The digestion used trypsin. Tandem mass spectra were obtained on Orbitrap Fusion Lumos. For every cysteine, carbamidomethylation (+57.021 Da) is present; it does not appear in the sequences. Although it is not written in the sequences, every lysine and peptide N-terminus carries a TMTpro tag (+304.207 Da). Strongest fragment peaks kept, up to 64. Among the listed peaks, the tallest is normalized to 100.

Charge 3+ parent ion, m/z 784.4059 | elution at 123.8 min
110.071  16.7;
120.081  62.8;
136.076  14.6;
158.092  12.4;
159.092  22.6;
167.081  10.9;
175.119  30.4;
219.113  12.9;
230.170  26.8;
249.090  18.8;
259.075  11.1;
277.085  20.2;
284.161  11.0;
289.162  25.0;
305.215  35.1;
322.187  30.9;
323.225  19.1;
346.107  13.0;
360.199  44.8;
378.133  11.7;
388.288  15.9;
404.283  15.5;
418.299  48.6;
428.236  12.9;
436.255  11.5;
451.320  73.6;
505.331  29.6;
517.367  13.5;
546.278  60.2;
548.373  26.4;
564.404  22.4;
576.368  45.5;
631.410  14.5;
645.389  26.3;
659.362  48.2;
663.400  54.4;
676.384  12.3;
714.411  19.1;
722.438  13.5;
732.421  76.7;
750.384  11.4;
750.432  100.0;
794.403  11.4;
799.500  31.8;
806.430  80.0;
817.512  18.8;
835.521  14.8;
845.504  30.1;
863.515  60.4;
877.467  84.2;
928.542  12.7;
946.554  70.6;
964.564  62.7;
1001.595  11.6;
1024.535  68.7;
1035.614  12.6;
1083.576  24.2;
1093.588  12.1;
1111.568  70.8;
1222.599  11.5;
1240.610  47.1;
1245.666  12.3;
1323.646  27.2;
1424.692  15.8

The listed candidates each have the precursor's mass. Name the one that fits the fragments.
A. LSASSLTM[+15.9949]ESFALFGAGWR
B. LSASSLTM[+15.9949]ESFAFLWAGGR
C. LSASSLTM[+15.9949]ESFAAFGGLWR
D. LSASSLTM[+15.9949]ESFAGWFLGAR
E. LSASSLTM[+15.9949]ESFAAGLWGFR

The peptide is LSASSLTM[+15.9949]ESFAFLWAGGR (B).

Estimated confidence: 99%
Peak annotations: F immonium 120.081, y1-NH3 158.092, W immonium 159.092, y1 175.119, internal FA 219.113, internal TM[+15.9949] 249.090, internal M[+15.9949]E-H2O 259.075, internal M[+15.9949]E 277.085, y3 289.162, tag ion 305.215, y4 360.199, internal TM[+15.9949]E 378.133, b1 418.299, b2 505.331, y5 546.278, a3 548.373, b3 576.368, b4-H2O 645.389, y6 659.362, b4 663.400, a5 722.438, b5-H2O 732.421, b5 750.432, y7 806.430, a6 835.521, b6-H2O 845.504, b6 863.515, y8 877.467, b7-H2O 946.554, b7 964.564, y9 1024.535, b8-H2O 1093.588, y10 1111.568, y11-H2O 1222.599, y11 1240.610, y12-CH4SO 1323.646, y13-CH4SO 1424.692